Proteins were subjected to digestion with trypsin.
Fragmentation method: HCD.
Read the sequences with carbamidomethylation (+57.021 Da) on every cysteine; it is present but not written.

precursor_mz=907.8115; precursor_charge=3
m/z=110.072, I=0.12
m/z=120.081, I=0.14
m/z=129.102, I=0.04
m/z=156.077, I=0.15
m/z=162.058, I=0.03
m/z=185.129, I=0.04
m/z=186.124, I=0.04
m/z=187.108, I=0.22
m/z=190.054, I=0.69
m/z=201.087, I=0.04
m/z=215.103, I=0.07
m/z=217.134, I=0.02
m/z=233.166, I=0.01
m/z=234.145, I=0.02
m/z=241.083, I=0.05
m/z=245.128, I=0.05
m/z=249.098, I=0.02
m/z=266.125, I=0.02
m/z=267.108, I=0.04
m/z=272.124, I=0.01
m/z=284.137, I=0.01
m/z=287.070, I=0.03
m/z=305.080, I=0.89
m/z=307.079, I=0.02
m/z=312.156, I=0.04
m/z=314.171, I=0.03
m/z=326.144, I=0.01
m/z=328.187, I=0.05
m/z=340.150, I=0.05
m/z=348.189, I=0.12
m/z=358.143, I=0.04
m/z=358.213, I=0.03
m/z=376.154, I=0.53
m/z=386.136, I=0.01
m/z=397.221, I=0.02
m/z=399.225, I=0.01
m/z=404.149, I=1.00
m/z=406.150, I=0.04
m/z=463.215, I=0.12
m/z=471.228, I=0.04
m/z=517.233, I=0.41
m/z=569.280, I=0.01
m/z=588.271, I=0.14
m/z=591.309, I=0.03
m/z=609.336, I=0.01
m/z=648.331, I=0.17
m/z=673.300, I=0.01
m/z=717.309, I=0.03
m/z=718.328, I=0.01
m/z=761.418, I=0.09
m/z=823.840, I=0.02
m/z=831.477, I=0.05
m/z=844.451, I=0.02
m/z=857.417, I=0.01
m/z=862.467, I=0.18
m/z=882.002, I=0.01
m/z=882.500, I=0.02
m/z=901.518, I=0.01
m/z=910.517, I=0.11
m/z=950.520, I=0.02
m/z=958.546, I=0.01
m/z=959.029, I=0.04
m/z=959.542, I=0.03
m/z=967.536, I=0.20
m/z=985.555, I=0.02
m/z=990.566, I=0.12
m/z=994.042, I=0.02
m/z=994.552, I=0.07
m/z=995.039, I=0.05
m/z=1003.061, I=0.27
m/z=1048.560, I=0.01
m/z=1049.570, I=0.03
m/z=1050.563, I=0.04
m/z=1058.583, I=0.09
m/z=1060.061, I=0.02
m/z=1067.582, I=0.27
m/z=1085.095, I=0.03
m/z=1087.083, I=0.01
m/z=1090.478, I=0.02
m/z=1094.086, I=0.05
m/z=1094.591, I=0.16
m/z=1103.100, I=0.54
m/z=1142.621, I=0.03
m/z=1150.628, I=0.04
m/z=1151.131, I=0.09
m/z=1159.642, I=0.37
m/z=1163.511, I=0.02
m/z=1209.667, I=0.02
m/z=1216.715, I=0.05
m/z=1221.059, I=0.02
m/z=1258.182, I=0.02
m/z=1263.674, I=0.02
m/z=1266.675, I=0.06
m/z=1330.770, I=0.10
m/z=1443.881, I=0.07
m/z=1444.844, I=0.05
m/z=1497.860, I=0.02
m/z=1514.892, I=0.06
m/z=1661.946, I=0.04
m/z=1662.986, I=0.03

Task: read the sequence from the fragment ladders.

Precursor m/z 907.8115 at 3+ works out to 2720.413 Da neutral mass.

y series, C-terminal end first, starting from the mass of water plus a proton (19.018):
y2 234.145: +215.127 = a gap consistent with K + S
y3 348.189: +114.044 = N
y4 463.215: +115.026 = D
y5 591.309: +128.094 = K
y6 648.331: +57.022 = G
y7 761.418: +113.087 = L/I
y8 862.467: +101.049 = T
y9 990.566: +128.099 = K
y11 1216.715: +226.149 = maybe L/I + L/I
y12 1330.770: +114.055 = N
y14 1514.892: +184.122 = a gap consistent with A + L/I
y15 1661.946: +147.054 = F
Beyond the last y ion, up to the whole peptide (MH+): 1059.47 = an open gap

For the b series, read from the N-terminus and start from a proton (1.007):
b1 190.054: +189.047 = M(+15.99) with the terminal +42.01
b2 305.080: +115.026 = D
b3 404.149: +99.069 = V
b4 517.233: +113.084 = L/I
b5 588.271: +71.038 = A
b6 717.309: +129.038 = E

Between the cleavages of b 717.309 and y 1661.946, by the precursor mass: 343.17 = an open gap

These singly charged ions give only part of the sequence: (+42.01)-M(+15.99)DVLAE[343.17]F[184.122]N[226.149]KTLGKDN[215.127]. L is written for L/I.

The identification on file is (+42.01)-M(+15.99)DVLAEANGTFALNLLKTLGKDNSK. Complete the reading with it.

343.17 Da is ANGT, whose residues add up to 343.149.
184.122 Da is AL, whose residues add up to 184.121.
226.149 Da is LL, whose residues add up to 226.168.
215.127 Da is SK, whose residues add up to 215.127.
Peptide mass: 2720.405 Da (calculated).

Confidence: 0.99
Fragment matches: 234.145 (y2+) | 348.189 (y3+) | 463.215 (y4+) | 591.309 (y5+) | 648.331 (y6+) | 761.418 (y7+) | 862.467 (y8+) | 990.566 (y9+) | 1216.715 (y11+) | 1330.770 (y12+) | 1514.892 (y14+) | 1661.946 (y15+) | 831.477 (y15++) | 882.002 (y16++) | 910.517 (y17++) | 967.536 (y18++) | 1003.061 (y19++) | 1067.582 (y20++) | 1103.100 (y21++) | 1159.642 (y22++) | 1266.675 (y24++) | 190.054 (b1+) | 305.080 (b2+) | 404.149 (b3+) | 517.233 (b4+) | 588.271 (b5+) | 717.309 (b6+) | 129.102 (y1-H2O+) | 844.451 (y8-H2O+) | 1497.860 (y14-NH3+) | 901.518 (y17-H2O++) | 958.546 (y18-H2O++) | 959.029 (y18-NH3++) | 994.042 (y19-H2O++) | 994.552 (y19-NH3++) | 1058.583 (y20-H2O++) | 1094.086 (y21-H2O++) | 1094.591 (y21-NH3++) | 1150.628 (y22-H2O++) | 1151.131 (y22-NH3++) | 1258.182 (y24-NH3++) | 241.083 (b2-CH4SO+) | 287.070 (b2-H2O+) | 340.150 (b3-CH4SO+) | 386.136 (b3-H2O+) | 162.058 (a1+) | 376.154 (a3+) | 185.129 (internal LA) | 186.124 (internal GK) | 187.108 (internal DV-CO) | 201.087 (internal AE) | 215.103 (internal DV) | 272.124 (internal AEA) | 314.171 (internal LAE) | 328.187 (internal DVL) | 399.225 (internal DVLA) | 120.081 (immonium F) | 882.500 (y16++ iso1)